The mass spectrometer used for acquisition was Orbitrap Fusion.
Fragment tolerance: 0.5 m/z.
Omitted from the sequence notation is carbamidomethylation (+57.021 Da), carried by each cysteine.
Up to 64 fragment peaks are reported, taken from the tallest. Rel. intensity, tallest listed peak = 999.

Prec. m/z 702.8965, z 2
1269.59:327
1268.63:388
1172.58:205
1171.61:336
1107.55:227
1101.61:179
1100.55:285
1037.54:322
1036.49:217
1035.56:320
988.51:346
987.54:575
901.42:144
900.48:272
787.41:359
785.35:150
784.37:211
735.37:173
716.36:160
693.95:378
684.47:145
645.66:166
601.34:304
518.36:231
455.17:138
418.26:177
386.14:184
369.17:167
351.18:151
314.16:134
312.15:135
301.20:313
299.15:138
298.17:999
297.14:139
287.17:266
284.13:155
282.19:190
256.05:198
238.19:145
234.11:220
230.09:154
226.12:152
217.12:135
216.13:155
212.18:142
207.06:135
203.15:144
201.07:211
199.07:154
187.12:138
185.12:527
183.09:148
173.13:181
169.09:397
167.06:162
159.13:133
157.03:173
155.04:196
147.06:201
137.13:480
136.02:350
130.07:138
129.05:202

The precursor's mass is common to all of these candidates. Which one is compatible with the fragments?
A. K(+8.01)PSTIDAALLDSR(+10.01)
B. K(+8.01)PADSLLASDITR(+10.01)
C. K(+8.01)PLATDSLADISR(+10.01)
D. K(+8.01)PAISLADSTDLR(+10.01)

K(+8.01)PAISLADSTDLR(+10.01), option D. The counts of b and y ions that match are 5 for A, 7 for B, 8 for C and 13 for D.

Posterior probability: 99%
Assigned peaks:
185.12,y1
298.17,y2
601.34,y5
716.36,y6
787.41,y7
900.48,y8
987.54,y9
1100.55,y10
1171.61,y11
1268.63,y12
234.11,b2
418.26,b4
1107.55,b11
167.06,y1-H2O
216.13,b2-H2O
287.17,b3-H2O
693.95,parent-H2O++
901.42,y8 isotope
988.51,y9 isotope
1101.61,y10 isotope
1172.58,y11 isotope
1269.59,y12 isotope